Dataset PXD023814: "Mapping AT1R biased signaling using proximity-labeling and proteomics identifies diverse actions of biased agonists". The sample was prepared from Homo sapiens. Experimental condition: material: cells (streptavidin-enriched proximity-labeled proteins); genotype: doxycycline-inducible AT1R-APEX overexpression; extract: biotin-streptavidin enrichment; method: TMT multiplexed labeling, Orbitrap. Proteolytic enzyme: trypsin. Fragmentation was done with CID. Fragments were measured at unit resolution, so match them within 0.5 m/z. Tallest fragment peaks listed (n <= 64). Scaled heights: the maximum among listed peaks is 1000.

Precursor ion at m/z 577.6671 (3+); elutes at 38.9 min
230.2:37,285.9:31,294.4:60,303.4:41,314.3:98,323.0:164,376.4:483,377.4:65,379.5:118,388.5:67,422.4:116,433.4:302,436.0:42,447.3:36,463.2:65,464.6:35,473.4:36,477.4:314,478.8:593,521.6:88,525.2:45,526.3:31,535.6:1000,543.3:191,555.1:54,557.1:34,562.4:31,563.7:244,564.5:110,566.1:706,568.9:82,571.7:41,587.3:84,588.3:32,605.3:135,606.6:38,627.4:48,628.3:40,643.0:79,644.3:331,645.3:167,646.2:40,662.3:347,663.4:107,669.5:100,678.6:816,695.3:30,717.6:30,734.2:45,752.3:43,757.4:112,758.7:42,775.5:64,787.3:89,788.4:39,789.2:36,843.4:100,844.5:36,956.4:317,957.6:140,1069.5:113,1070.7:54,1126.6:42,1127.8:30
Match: (tmt)-PLDQC(cam)LIGQTK(tmt)
Certainty: 0.99
Theoretical neutral mass: 1729.9802 Da; Precursor mass error: -0.4 ppm; Backbone bonds with an ion: 6 of 10; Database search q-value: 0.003; Taxon: Homo sapiens; Measured neutral mass: 1729.979 Da
Labelled peaks: 376.4 (y(1) +K(tmt)); 477.4 (y(2) +T); 605.3 (y(3) +Q); 662.3 (y(4) +G); 775.5 (y(5) +I); 843.4 (b(5)); 422.4 (b(5) 2+); 956.4 (b(6) +L); 478.8 (b(6) 2+); 1069.5 (b(7) +I); 535.6 (b(7) 2+); 1126.6 (b(8) +G); 563.7 (b(8) 2+); 678.6 (b(10) 2+ +QT); 587.3 (y(3)-H2O); 757.4 (y(5)-H2O); 669.5 (b(10)-H2O 2+); 377.4 (y(1) M+1); 663.4 (y(4) M+1); 844.5 (b(5) M+1); 957.6 (b(6) M+1); 1070.7 (b(7) M+1); 1127.8 (b(8) M+1)